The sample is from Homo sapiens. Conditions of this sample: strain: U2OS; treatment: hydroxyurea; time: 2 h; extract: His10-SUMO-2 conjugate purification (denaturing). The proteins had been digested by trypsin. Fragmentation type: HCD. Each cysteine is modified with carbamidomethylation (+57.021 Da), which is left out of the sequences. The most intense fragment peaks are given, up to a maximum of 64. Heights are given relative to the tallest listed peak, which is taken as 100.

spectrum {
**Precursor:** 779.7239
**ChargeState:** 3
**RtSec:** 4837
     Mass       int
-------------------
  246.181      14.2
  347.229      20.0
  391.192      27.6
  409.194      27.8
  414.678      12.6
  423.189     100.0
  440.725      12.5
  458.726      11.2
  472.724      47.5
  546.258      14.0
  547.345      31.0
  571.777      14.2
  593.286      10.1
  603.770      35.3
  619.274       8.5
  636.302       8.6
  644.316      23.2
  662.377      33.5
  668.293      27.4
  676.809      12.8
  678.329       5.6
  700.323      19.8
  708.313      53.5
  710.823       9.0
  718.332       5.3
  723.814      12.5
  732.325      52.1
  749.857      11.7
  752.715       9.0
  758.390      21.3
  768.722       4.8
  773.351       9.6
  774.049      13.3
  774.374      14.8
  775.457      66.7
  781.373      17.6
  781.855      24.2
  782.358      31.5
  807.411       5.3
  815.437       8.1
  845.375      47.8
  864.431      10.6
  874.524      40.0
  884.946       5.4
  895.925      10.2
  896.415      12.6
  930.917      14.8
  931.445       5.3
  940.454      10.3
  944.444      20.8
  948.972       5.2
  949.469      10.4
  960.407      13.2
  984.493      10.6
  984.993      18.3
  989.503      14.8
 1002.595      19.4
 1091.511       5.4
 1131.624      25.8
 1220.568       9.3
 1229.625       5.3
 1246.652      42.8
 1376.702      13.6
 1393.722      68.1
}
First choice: [Carbamyl]-M[Oxidation]RFVDHVFDEQVIDSLTVK
Confidence in the match: 99%
Modified residues: carbamylation on the N-terminus and oxidation on M1; Formula: C103H161N27O33S; Protein's organism: Homo sapiens; Observed mass: 2336.150 Da
Interpreted peaks: y2 = 246.181; y3 = 347.229; b6-NH3++ = 414.678; b6++ = 423.189; b7++ = 472.724; b8++ = 546.258; y5 = 547.345; b4 = 593.286; b9++ = 603.770; b5-CH4SO = 644.316; y6 = 662.377; b10++ = 668.293; b5 = 708.313; b11-NH3++ = 723.814; b11++ = 732.325; prec-CH4SO+++ = 758.390; prec-NH3+++ = 774.049; y7 = 775.457; b6-CH4SO = 781.373; b12++ = 781.855; b12++ isotope = 782.358; b6 = 845.375; y15-NH3++ = 864.431; y8 = 874.524; b15-NH3++ = 930.917; b7 = 944.444; b8 = 1091.511; y10 = 1131.624; y11-NH3 = 1229.625; y11 = 1246.652; y12-NH3 = 1376.702; y12 = 1393.722